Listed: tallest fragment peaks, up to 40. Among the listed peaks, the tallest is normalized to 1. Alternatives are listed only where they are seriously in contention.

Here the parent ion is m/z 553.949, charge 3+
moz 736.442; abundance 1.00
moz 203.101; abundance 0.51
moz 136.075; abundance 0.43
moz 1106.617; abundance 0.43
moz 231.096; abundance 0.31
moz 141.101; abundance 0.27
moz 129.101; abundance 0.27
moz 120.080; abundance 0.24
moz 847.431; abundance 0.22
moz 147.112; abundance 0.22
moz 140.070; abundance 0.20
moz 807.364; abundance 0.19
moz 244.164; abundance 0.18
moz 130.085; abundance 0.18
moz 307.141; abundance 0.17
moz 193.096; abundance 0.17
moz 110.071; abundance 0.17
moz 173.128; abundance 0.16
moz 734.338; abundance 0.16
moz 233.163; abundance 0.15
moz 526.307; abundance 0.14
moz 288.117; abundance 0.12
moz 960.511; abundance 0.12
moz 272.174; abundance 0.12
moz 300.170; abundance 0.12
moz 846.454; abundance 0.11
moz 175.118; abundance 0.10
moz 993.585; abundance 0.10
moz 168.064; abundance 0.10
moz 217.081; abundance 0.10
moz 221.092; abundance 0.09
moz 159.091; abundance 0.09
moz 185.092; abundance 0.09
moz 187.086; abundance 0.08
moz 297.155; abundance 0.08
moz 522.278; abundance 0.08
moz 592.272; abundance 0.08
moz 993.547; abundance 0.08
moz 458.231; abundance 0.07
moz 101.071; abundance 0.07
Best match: TEGYSEGTVPLHTLR
Estimated confidence: probable, 90%
Other candidates: none
Modified residues: none
Theoretical neutral mass: 1658.8264 Da
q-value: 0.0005
Order taken from the database: T1-E2, Y4-E6, G7-V9, P10-L11, H12-L14
Interpreted peaks:
110.071: Imm-H
136.075: Imm-Y
175.118: y1+
203.101: a2+
231.096: b2+
288.117: b3+
526.307: y4+
736.442: y6+
993.585: y9+

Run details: Protein digestion was performed with trypsin. The instrument was Q Exactive. Fragment m/z values are singly charged equivalents where a charge could be assigned, and as recorded otherwise.